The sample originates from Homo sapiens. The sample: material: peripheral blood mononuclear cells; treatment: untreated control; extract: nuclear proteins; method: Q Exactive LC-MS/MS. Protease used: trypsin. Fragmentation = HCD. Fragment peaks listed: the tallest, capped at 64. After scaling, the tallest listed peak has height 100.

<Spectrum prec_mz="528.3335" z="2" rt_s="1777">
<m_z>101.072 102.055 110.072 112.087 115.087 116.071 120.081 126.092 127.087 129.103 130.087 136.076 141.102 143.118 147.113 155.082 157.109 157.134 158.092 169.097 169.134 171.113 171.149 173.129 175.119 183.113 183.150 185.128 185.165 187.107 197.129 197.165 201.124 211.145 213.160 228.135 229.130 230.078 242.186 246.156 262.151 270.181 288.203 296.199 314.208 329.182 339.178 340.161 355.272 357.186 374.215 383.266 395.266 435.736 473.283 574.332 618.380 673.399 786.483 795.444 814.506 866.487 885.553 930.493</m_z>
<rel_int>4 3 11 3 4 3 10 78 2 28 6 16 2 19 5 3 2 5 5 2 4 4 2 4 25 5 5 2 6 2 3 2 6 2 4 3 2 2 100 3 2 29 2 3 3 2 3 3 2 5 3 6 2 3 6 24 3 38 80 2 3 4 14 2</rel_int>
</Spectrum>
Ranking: {"(ac)-KVIVTVQAR": "98%"}
Modifications: acetylation on the N-terminus; Formula: C47H86N14O13; Theoretical neutral mass: 1054.6499 Da; Precursor mass error: +2.4 ppm; Bonds covered: 8 of 8; Organism: Homo sapiens; Precursor neutral mass: 1054.652 Da; Residues whose order the peaks leave open: none
Peak labels:
242.186: a2+
786.483: y7+
673.399: y6+
270.181: b2+
175.119: y1+
574.332: y5+
143.118: a1+
885.553: y8+
383.266: b3+
185.165: internal-VI-CO
473.283: y4+
201.124: internal-VT
357.186: y3-NH3+
158.092: y1-NH3+
183.113: internal-VT-H2O
171.113: b1+
101.072: Q immonium
213.160: internal-VI
173.129: internal-VT-CO
228.135: internal-VQ
296.199: internal-IVT-H2O
374.215: y3+
112.087: R-NH3 immonium
246.156: y2+
314.208: internal-IVT
229.130: y2-NH3+
157.109: y1-H2O+
329.182: internal-TVQ
355.272: a3+